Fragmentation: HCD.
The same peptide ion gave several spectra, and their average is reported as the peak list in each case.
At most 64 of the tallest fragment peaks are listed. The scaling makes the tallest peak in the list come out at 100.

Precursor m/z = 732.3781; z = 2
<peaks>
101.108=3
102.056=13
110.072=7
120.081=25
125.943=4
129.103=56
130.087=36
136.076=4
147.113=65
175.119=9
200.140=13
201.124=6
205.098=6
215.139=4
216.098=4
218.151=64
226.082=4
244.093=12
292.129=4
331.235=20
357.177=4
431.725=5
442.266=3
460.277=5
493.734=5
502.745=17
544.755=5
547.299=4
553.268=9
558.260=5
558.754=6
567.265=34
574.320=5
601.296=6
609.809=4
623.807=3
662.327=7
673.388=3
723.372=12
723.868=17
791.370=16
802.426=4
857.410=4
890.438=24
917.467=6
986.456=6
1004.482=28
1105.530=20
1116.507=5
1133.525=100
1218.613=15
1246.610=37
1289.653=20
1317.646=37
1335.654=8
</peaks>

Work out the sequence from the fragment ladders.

The precursor ion (m/z 732.3781, charge 2+) has a neutral mass of 1462.742 Da.

Series: y; read from: C-terminus; start: water plus a proton (19.018):
y1 147.113: +128.095 = K
y2 218.151: +71.038 = A
y3 331.235: +113.084 = L/I
y4 460.277: +129.042 = E
y5 574.320: +114.043 = N
y6 673.388: +99.068 = V
y7 802.426: +129.038 = E
y8 917.467: +115.041 = D
From the final y ion to the full peptide (MH+): 546.28 = a stretch of undetermined residues

b series, read from the N-terminus, beginning at a proton (1.007):
b2 205.098: +204.091 = tentatively F + G, order unknown
b3 292.129: +87.031 = S
b5 547.299: +255.170 = tentatively R + V, order unknown
b6 662.327: +115.028 = D
b7 791.370: +129.043 = E
b8 890.438: +99.068 = V
b9 1004.482: +114.044 = N
b10 1133.525: +129.043 = E
b11 1246.610: +113.085 = L/I
b12 1317.646: +71.036 = A
(MH+ - H2O) less the final b ion: 128.09 = K

Combined: (204.091 Da)S(255.170 Da)DEVNELAK. These steps give only the mass of each gap. L = Leu or Ile.

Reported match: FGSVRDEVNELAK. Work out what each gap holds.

204.091 Da is FG, whose residues add up to 204.090.
255.170 Da is VR, whose residues add up to 255.170.
Calculated mass 1462.742 Da; observed 1462.742 Da.

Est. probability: 0.99
Ion assignments: 147.11 is y1 +K | 218.15 is y2 +A | 331.24 is y3 +L | 460.28 is y4 +E | 574.32 is y5 +N | 673.39 is y6 +V | 802.43 is y7 +E | 917.47 is y8 +D | 205.10 is b2 +FG | 292.13 is b3 +S | 547.30 is b5 +VR | 662.33 is b6 +D | 791.37 is b7 +E | 890.44 is b8 +V | 1004.48 is b9 +N | 502.75 is b9++ | 1133.53 is b10 +E | 567.27 is b10++ | 1246.61 is b11 +L | 623.81 is b11++ | 1317.65 is b12 +A | 129.10 is y1-H2O | 130.09 is y1-NH3 | 200.14 is y2-H2O | 201.12 is y2-NH3 | 442.27 is y4-H2O | 493.73 is b9-H2O++ | 1116.51 is b10-NH3 | 558.26 is b10-H2O++ | 558.75 is b10-NH3++ | 1105.53 is a10 | 1218.61 is a11 | 1289.65 is a12 | 723.37 is prec-H2O++ | 723.87 is prec-NH3++ | 216.10 is internal NE-CO | 226.08 is internal NE-H2O | 244.09 is internal NE | 357.18 is internal NEL | 101.11 is immonium K | 102.06 is immonium E | 120.08 is immonium F